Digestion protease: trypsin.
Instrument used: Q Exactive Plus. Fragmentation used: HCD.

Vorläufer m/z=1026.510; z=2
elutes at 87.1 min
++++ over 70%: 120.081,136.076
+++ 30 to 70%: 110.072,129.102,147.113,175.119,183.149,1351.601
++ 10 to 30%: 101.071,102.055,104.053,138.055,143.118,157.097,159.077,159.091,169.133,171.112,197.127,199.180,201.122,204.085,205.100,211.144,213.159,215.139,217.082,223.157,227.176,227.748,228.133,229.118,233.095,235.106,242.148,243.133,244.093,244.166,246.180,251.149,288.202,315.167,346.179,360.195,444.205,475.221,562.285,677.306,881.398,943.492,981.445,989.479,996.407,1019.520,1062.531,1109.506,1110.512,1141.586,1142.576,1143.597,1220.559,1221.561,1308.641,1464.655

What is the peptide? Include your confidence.
TMLELLNQLDGFDSGGDVK, probable, 90%

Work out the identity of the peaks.
101.071 [immonium Q]; 102.055 [immonium E]; 104.053 [immonium M]; 120.081 [immonium F]; 129.102 [y1-H2O]; 147.113 [y1]; 205.100 [a2]; 233.095 [b2]; 246.180 [y2]; 346.179 [b3]; 475.221 [b4]; 562.285 [y6]; 677.306 [y7]; 881.398 [y9]; 943.492 [b8]; 1109.506 [y11]; 1110.512 [y11 13C]; 1351.601 [y13]